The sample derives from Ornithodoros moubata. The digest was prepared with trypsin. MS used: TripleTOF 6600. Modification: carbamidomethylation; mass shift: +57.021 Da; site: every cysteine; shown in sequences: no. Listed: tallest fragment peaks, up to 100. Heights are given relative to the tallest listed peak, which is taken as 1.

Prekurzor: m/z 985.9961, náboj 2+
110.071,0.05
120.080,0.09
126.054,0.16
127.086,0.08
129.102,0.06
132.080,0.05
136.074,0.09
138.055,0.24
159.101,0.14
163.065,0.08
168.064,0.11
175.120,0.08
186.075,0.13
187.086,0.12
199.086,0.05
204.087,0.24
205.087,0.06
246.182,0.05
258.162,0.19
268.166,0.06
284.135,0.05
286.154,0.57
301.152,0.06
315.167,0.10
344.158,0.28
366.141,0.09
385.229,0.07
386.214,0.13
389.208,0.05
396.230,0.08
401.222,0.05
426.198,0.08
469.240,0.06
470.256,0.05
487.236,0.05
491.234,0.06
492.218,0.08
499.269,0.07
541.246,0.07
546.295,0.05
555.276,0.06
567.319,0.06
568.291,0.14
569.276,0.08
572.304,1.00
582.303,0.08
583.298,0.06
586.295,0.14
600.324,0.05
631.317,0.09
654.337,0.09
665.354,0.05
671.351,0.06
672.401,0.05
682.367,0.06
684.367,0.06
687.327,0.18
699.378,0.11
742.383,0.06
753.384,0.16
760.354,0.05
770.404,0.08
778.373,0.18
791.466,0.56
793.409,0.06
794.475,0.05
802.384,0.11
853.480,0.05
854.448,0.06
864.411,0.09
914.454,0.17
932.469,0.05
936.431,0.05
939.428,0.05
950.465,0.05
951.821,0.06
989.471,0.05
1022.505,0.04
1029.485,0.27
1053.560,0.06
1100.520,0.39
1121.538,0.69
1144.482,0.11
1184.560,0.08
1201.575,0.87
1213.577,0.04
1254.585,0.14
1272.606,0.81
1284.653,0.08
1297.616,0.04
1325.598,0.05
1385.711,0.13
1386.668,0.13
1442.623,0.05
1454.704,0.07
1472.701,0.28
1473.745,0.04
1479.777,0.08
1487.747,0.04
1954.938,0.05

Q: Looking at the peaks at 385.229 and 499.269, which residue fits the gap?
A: The residue matching the gap of 114.040 is asparagine (N), residue mass 114.043.

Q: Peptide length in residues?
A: Peptide length = 18 residues.

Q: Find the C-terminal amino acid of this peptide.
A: The residue is lysine (K).

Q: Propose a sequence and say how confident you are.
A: VWVNSLATADNIDPNDVK
Posterior probability: 99%
Lower-ranked matches: n/a

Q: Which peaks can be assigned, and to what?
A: y5 572.30, y11 1201.58, y12 1272.61, b2 286.15, y10 1100.52, y14 1472.70, y9 1029.49, a2 258.16, y6 687.33, y8 914.45, b7-NH3 753.38, b5 586.30, b5-H2O 568.29, y12-H2O 1254.59, y13 1385.71, b6 699.38, internal NSL 315.17, y11-NH3 1184.56, internal PNDV 426.20, b5-NH3 569.28, b12 1284.65, b7 770.40, y14-H2O 1454.70, b4 499.27, b3 385.23, b6-NH3 682.37, y5-NH3 555.28, internal VNS 301.15, y1-H2O 129.10, b8-NH3 854.45, internal WVNS 487.24, y2 246.18

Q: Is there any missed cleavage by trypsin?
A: It has none.

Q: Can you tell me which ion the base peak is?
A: At m/z 572.304 the ion is y5, which denotes the last 5 residues (PNDVK), charge 1+.

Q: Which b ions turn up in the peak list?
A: b2, b3, b4, b5, b6, b7 and b12.